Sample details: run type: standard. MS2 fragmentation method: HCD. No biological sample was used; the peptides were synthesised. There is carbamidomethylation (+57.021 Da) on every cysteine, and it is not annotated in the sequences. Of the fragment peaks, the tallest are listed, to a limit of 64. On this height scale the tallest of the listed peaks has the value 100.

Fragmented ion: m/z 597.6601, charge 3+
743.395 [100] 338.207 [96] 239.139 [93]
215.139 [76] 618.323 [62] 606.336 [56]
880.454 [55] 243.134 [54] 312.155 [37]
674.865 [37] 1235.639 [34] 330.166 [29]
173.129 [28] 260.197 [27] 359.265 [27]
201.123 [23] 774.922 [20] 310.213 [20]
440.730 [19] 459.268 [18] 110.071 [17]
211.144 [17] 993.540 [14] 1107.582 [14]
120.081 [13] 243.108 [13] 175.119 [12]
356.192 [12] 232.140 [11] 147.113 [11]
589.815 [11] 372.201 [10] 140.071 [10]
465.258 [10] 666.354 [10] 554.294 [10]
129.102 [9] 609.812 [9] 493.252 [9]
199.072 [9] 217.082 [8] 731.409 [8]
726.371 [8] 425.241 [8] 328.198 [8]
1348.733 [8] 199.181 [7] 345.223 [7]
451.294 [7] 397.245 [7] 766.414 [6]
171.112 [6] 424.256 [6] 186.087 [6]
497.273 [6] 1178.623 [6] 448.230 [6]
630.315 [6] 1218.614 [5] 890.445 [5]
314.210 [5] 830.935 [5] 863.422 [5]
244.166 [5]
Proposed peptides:
* IESLIGANLHHFNLGR: confident
Elemental formula: C80H127N25O22 | Calculated mass: 1789.9588 Da | Mass error: -0.2 ppm | Matched intensity: 71%
Fragment annotation: 743.395: y6; 215.139: a2; 618.323: y11++; 606.336: y5; 880.454: y7; 243.134: b2; 312.155: b3-H2O; 674.865: y12++; 1235.639: y11; 330.166: b3; 173.129: internal SL-CO; 201.123: internal SL; 774.922: y14++; 440.730: y7++; 459.268: y4; 110.071: Imm-H; 993.540: y8; 1107.582: y9; 120.081: Imm-F; 243.108: internal GAN; 175.119: y1; 356.192: internal IGAN; 232.140: y2; 589.815: y10++; 372.201: y6++; 666.354: y12-NH3++; 554.294: y9++; 609.812: y11-NH3++; 199.072: internal ES-H2O; 217.082: internal ES; 731.409: y13++; 726.371: y6-NH3; 425.241: b4-H2O; 328.198: y3-NH3; 1348.733: y12; 345.223: y3; 766.414: y14-NH3++; 171.112: internal IG; 186.087: internal AN; 497.273: y8++; 1178.623: y10; 1218.614: y11-NH3; 314.210: internal SLI; 830.935: y15-NH3++; 863.422: y7-NH3